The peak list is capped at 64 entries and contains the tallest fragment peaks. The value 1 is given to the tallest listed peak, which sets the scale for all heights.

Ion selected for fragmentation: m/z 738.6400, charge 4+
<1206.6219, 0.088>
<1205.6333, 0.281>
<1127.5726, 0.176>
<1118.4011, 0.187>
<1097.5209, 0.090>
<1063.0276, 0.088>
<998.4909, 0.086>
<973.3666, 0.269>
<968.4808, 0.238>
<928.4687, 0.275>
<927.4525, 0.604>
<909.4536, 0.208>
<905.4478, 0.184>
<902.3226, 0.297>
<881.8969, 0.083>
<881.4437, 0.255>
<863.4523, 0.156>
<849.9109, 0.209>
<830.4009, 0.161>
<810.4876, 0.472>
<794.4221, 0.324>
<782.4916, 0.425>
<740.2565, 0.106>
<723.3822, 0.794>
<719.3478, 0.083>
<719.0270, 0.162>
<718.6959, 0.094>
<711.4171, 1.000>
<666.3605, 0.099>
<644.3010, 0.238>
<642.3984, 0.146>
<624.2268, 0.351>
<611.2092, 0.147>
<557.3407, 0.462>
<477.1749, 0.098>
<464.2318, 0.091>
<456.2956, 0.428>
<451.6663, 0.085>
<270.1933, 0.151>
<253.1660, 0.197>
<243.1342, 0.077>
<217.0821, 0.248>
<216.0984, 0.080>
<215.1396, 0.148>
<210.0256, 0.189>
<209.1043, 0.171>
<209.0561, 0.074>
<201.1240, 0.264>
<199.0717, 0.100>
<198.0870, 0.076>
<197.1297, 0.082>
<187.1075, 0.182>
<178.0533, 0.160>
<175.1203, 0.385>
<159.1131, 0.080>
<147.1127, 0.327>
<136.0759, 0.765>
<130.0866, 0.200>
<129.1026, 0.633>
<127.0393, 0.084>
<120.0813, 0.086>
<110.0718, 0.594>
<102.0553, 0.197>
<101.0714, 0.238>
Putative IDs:
1) RVTISPGVQSVEPTHHVTVPSVSEGSHK	strong, 90%
Mods: none; Monoisotopic mass: 2950.5261 Da; Mass error: +1.6 ppm; Matched intensity: 43%; Bonds covered: 9 of 27; Neutral mass: 2950.531 Da; Stretches of unproven order: R1-S5, P6-G7, Q9-H16, T18-V19, S21-V22, S23-H27
Ion assignments:
- Q immonium, 101.0714
- E immonium, 102.0553
- H immonium, 110.0718
- y1-H2O, 129.1026
- y1-NH3, 130.0866
- y1, 147.1127
- y9²⁺, 464.2318
- b5, 557.3407
- y6, 644.3010
- b7, 711.4171
- a8, 782.4916
- b8, 810.4876
- y8, 830.4009
- b16²⁺, 863.4523
- y17-H2O²⁺, 905.4478
- y9-H2O, 909.4536
- y9, 927.4525
- y19-H2O²⁺, 998.4909
- y20-NH3²⁺, 1063.0276
- y11, 1127.5726

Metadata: The biological source of the sample is Homo sapiens. Conditions of this sample: material: ejaculated spermatozoa. Acquired with HCD fragmentation.